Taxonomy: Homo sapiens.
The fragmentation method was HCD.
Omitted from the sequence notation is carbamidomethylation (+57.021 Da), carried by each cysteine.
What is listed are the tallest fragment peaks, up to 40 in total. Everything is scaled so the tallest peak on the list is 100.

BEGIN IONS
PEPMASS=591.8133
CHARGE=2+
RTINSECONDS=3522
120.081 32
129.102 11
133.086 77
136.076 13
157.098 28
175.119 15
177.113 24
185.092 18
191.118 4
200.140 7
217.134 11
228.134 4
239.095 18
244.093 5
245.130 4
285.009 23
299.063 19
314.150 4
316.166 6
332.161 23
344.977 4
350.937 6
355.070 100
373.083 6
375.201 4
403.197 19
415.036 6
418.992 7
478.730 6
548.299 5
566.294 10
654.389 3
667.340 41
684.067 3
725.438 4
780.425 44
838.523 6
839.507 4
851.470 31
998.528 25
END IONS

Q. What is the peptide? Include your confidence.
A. SPFAITYLDR [very strong, 99%]

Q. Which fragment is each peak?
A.
120.081 → F immonium
136.076 → Y immonium
157.098 → a2
175.119 → y1
185.092 → b2
217.134 → internal PF-CO
245.130 → internal PF
314.150 → b3-H2O
316.166 → internal PFA
332.161 → b3
375.201 → a4
403.197 → b4
548.299 → y9 2+
566.294 → y4
667.340 → y5
780.425 → y6
851.470 → y7
998.528 → y8

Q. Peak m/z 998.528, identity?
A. It is y8 at m/z 998.528: the last 8 residues (FAITYLDR), charge 1+.

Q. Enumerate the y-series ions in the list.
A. y1, y4, y5, y6, y7, y8 and y9.

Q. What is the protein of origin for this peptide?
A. Transmembrane protein 214 (TMEM214, Q6NUQ4), residues 291 to 300.